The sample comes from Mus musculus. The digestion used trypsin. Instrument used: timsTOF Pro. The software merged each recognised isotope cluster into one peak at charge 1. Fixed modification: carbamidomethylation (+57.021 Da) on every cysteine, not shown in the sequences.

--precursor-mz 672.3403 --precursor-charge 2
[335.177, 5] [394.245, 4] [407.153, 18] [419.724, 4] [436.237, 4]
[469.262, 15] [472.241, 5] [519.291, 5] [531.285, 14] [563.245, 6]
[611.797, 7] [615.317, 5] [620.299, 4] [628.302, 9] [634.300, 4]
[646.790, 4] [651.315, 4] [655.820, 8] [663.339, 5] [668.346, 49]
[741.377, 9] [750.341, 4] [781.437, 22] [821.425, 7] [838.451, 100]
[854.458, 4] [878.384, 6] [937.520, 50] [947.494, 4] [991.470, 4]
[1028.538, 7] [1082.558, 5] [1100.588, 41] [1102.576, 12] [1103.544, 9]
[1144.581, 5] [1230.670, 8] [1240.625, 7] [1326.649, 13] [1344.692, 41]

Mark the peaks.
b3 = 407.153; y7^2 = 419.724; y8^2 = 469.262; y4 = 531.285; b5 = 563.245; y10^2 = 615.317; y5-17 = 651.315; p-18^2 = 663.339; y5 = 668.346; y6 = 781.437; y7-17 = 821.425; y7 = 838.451; y8 = 937.520; y9-18 = 1082.558; y9 = 1100.588

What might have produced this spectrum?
{"NEYVGLHNELR": "99%"}

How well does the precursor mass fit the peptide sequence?
From the calculated m/z, 672.3388, an error of +2.3 ppm follows.